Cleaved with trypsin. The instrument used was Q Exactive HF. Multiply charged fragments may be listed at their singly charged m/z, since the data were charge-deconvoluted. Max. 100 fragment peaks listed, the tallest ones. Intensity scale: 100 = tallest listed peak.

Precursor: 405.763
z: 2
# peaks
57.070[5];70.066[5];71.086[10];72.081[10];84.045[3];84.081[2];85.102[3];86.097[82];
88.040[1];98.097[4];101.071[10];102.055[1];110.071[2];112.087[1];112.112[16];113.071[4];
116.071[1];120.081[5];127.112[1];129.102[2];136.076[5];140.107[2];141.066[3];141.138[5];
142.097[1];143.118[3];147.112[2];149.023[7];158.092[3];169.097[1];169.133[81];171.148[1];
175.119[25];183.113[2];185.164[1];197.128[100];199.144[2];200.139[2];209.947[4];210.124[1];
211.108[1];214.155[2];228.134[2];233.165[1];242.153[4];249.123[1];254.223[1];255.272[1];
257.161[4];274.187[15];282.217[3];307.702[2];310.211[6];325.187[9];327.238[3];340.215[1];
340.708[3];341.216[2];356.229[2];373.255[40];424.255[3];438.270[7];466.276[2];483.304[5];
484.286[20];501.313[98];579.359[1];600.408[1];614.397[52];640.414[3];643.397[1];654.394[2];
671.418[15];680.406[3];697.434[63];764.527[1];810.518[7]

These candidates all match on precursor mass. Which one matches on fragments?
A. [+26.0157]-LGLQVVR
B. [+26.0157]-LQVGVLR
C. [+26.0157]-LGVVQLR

[+26.0157]-LGLQVVR, candidate A.

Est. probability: 0.85
Peak identities: y1 +R at 175.119, y2 +V at 274.187, y3 +V at 373.255, y4 +Q at 501.313, y5 +L at 614.397, y5++ at 307.702, y6 +G at 671.418, b1 +[+26.0157]-L at 140.107, b2 +G at 197.128, b3 +L at 310.211, b4 +Q at 438.270, y1-NH3 at 158.092, y2-NH3 at 257.161, y3-NH3 at 356.229, y4-H2O at 483.304, y4-NH3 at 484.286, y6-NH3 at 654.394, a1 at 112.112, a2 at 169.133, a3 at 282.217, precursor at 810.518, internal VV-CO at 171.148, internal VV at 199.144, internal QV-CO at 200.139, internal QV at 228.134, internal LQV at 341.216, V immonium at 72.081, Q-NH3 immonium at 84.045, L/I immonium at 86.097, Q immonium at 101.071, R-NH3 immonium at 112.087